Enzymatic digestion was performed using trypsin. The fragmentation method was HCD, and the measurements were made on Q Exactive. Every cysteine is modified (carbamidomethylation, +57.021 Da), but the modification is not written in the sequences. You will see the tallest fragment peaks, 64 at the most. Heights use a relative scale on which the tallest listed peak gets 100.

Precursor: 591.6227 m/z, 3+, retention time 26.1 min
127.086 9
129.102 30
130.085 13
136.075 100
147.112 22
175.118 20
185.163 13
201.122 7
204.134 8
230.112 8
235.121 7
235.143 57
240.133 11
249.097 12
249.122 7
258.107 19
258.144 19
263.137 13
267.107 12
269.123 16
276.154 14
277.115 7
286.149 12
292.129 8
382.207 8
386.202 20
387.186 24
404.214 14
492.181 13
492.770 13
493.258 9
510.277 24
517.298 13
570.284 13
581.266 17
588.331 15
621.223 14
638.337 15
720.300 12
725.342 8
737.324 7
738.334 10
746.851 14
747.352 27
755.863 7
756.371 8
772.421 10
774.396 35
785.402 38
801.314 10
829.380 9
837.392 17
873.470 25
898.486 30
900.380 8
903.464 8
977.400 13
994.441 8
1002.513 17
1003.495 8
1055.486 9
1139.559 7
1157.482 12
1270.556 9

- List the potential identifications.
  VYQNEHEVGEAIQEK 99%

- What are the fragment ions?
  129.102: y1-H2O | 130.085: y1-NH3 | 136.075: imm. Y | 147.112: y1 | 230.112: QE-CO internal | 235.143: a2 | 249.097: EH-H2O internal | 258.107: QE internal | 258.144: y2-H2O | 263.137: b2 | 267.107: EH internal | 276.154: y2 | 292.129: YQ internal | 386.202: y3-H2O | 387.186: y3-NH3 | 404.214: y3 | 517.298: y4 | 570.284: y10²⁺ | 588.331: y5 | 746.851: y13-H2O²⁺ | 747.352: y13-NH3²⁺ | 755.863: y13²⁺ | 756.371: y13²⁺ 13C | 774.396: y7 | 837.392: y14²⁺ | 873.470: y8 | 900.380: b7 | 1002.513: y9 | 1139.559: y10

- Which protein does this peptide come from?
  Aldo-keto reductase family 1 member B10 (AKR1B10, O60218), residues 48 to 62.

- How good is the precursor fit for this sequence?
  The calculated value is m/z 591.6198, and the resulting error is +4.8 ppm.